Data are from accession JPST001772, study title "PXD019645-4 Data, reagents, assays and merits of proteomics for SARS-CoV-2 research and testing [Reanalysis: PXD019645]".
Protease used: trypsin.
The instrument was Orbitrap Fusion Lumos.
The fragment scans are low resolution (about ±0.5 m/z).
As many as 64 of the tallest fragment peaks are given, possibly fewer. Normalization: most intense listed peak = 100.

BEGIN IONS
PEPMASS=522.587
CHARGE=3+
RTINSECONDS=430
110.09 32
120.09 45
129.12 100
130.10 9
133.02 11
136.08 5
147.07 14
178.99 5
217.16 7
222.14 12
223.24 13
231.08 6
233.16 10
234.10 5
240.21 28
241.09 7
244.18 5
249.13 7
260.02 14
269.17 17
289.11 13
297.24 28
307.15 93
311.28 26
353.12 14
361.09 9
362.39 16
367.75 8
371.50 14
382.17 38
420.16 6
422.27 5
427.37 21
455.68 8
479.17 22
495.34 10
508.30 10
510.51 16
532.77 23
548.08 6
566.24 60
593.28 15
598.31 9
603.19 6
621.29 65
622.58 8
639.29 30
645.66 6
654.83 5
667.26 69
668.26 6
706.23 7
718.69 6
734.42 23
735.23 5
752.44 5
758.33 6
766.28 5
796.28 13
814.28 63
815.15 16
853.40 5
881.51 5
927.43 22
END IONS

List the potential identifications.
{"EKLMHLFTSGDC[Carbamidomethyl]K": "almost certain, 99%"}

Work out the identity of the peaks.
110.09: H immonium | 120.09: F immonium | 129.12: y1-H2O | 147.07: y1 | 240.21: y4^2 or b2-H2O | 289.11: y2-H2O | 307.15: y2 | 353.12: b3-H2O | 367.75: b6-H2O^2 | 382.17: b10^3 | 422.27: y3 | 479.17: y4 | 532.77: y9^2 | 566.24: y5 | 598.31: y10^2 | 621.29: b5-H2O or b11-H2O^2 | 639.29: b5 | 654.83: y11^2 | 667.26: y6 | 668.26: y6 13C | 734.42: b6-H2O | 735.23: b6-H2O 13C | 752.44: b6 | 796.28: y7-H2O | 814.28: y7 | 815.15: y7 13C | 881.51: b7-H2O | 927.43: y8

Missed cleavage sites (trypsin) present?
The number of missed sites is 1: after K2.

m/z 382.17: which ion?
The peak at m/z 382.17 comes from b10^3, that is, the first 10 residues (EKLMHLFTSG), charge 3+.

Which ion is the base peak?
m/z 129.12 is due to y1-H2O, that is, the last residue (K), charge 1+ after loss of water.

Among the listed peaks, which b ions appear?
b5, b6 and b10.